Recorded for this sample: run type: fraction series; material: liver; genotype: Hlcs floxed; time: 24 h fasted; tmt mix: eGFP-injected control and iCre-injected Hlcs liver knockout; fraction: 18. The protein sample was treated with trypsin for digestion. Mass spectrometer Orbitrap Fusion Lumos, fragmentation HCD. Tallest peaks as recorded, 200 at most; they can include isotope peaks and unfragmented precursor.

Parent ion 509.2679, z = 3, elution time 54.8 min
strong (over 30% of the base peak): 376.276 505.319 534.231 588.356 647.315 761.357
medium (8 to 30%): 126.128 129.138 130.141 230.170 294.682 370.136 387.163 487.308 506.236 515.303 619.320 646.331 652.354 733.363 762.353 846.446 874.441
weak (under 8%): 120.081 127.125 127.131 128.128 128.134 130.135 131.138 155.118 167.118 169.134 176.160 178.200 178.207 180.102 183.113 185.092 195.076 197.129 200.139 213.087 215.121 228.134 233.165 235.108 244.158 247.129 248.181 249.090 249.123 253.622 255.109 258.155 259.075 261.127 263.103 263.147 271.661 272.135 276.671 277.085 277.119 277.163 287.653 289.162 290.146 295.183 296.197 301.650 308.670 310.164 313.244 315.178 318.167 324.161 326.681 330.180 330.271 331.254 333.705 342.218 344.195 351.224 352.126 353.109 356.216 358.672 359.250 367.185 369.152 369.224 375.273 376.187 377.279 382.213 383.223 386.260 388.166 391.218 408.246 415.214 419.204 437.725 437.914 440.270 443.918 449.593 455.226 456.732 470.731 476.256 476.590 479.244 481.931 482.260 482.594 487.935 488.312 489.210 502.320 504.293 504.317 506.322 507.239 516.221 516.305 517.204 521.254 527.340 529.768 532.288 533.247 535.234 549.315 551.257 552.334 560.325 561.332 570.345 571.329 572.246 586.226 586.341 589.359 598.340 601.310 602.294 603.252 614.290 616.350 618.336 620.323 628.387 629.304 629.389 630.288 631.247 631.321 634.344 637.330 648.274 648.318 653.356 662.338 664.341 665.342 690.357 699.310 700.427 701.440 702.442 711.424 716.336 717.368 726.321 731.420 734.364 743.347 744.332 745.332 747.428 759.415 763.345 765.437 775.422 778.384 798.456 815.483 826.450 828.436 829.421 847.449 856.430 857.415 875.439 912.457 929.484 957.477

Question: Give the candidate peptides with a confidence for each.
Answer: DRDFLNLM(+15.99)EK(+229.16) - 99%

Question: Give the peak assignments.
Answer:
b6: 761.357
y2: 505.319
y1: 376.276
b4: 534.231
y3-CH4SO: 588.356
b5: 647.315
a7: 846.446
y2-H2O: 487.308
y8-NH3²⁺: 619.320
reporter ion: 129.138
a6: 733.363
b3: 387.163
y3: 652.354
intact tag: 230.170
b7: 874.441
a4: 506.236
reporter ion: 126.128
y3-CH4SO²⁺: 294.682
b3-NH3: 370.136
reporter ion: 130.141
reporter ion: 128.134
b6-NH3: 744.332
b2-NH3: 255.109
y4-CH4SO: 701.440
reporter ion: 127.131
b4-NH3: 517.204
y2 M+1: 506.322
a7 M+1: 847.449
reporter ion: 130.135
b2: 272.135
imm F: 120.081
b5 M+1: 648.318
b7-NH3: 857.415
b4 M+1: 535.234
y4-CH4SO²⁺: 351.224
reporter ion: 128.128
p-CH4SO³⁺: 487.935
y3-CH4SO M+1: 589.359
y3²⁺: 326.681
internal-LN-CO: 200.139
internal-LN: 228.134
reporter ion: 131.138
b7 M+1: 875.439
a6 M+1: 734.364
internal-RDF: 419.204
internal-RDFL: 532.288
b5-H2O: 629.304
y5-CH4SO: 815.483
y1 M+1: 377.279
internal-DF-CO: 235.108
y3-H2O: 634.344
b5-NH3: 630.288
y3-NH3²⁺: 318.167
b7-H2O: 856.430
b7²⁺: 437.725
internal-DF: 263.103
y2-H2O²⁺: 244.158
y4: 765.437
internal-LM(+15.99): 261.127
b6-H2O: 743.347
y3 M+1: 653.356
internal-M(+15.99)E-CO: 249.090
y1-NH3: 359.250
internal-M(+15.99)E: 277.085
a4 M+1: 507.239
y2-H2O M+1: 488.312
y3-CH4SO²⁺ M+1: 295.183
internal-M(+15.99)E-H2O: 259.075
b3 M+1: 388.166
b6-NH3 M+1: 745.332
reporter ion: 127.125
b5²⁺: 324.161
b3-H2O: 369.152
y4²⁺: 383.223
b4-H2O: 516.221
b8-CH4SO: 957.477
y4-H2O: 747.428
y4-CH4SO M+1: 702.442
internal-DFL: 376.187

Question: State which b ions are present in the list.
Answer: b2, b3, b4, b5, b6 and b7.

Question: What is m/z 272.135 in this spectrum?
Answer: m/z 272.135 represents b2, namely the first 2 residues (DR), charge 1+.

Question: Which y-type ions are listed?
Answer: y1, y2, y3 and y4.